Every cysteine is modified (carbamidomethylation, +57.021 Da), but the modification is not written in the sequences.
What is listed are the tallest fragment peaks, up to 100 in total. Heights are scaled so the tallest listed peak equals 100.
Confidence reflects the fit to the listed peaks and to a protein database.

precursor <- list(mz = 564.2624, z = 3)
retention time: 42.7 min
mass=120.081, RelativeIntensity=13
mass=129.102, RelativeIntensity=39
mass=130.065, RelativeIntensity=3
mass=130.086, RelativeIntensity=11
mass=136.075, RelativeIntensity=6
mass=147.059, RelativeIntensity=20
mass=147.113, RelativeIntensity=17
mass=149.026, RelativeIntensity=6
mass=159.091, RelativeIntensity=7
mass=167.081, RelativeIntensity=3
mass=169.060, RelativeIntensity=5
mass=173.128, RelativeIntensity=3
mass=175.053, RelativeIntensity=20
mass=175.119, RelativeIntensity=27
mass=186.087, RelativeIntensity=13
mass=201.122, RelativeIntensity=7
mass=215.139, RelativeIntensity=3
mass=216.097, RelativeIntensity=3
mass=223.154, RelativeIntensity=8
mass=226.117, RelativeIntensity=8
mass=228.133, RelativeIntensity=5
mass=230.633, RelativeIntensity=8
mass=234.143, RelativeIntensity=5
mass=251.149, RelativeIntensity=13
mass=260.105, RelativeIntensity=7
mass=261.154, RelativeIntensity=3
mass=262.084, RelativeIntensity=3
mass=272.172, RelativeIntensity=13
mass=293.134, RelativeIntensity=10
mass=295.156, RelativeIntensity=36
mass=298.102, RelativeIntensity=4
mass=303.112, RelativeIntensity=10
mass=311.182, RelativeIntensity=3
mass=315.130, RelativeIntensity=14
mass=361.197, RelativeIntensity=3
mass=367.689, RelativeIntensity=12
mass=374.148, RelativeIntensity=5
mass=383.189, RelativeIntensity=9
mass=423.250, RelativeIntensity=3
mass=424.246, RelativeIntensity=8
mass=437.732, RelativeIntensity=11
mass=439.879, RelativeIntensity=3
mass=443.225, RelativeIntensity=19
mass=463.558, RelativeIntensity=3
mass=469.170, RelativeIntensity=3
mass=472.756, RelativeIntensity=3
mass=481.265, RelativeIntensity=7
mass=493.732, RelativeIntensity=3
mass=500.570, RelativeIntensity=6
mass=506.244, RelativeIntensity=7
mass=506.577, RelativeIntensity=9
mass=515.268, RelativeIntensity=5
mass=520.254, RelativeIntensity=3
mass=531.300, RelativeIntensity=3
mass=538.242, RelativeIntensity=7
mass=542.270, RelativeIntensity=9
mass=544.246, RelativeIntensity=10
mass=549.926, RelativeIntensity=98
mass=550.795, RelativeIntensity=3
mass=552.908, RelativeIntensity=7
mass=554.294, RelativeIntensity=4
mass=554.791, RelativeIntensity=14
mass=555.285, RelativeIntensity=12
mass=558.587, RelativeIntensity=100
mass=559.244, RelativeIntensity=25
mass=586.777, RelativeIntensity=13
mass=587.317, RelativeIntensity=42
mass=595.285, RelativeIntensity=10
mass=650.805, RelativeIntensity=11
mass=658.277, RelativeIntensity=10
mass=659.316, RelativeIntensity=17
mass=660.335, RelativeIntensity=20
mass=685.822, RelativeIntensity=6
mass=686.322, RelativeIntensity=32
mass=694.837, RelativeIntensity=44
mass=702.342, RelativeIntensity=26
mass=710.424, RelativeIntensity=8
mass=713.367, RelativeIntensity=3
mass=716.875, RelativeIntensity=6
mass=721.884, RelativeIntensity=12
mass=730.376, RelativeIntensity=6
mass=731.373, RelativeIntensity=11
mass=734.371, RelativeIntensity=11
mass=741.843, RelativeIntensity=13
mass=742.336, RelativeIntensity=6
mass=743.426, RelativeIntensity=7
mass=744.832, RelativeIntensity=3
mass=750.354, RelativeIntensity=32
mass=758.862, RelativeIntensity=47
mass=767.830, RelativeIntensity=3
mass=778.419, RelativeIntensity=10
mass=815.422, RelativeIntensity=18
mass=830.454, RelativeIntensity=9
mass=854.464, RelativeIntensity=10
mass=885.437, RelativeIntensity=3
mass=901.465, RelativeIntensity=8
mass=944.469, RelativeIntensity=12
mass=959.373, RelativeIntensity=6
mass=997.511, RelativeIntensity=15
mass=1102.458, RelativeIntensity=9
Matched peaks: {"y1 +R": 175.12, "y3^2 +RE": 230.63, "y4^2 +E": 295.16, "y6^2 +RE": 437.73, "y8^2 +WE": 595.29, "y9^2 +Q": 659.32, "y9^3": 439.88, "y10^2 +A": 694.84, "y10^3": 463.56, "y11^2 +Q": 758.86, "y11^3": 506.24, "b1 +[Carbamyl]-M": 175.05, "b2 +Q": 303.11, "b3 +A": 374.15, "b8": 1102.46, "y7-17^2": 493.73, "y8-17^2": 586.78, "y9-17^2": 650.81, "y10-18^2": 685.82, "y10-17^2": 686.32, "y11-17^2": 750.35, "a1": 147.06, "precursor-17^3": 558.59, "imm W": 159.09, "y11^3 iso1": 506.58}
Likeliest peptide: [Carbamyl]-MQAQWEREERER - high, 99%
PTMs: carbamylation on the N-terminus; Calculated monoisotopic mass: 1689.7642 Da; Mass error: +0.7 ppm; Explained intensity: 39%; Bonds covered: 8 of 11; Species: Homo sapiens; Neutral mass: 1689.765 Da

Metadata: Organism(s): Homo sapiens. Sample conditions: strain: U2OS; treatment: untreated; time: 0 h; extract: His10-SUMO-2 conjugate purification (denaturing). Proteins were digested with trypsin. MS/MS fragmentation: HCD.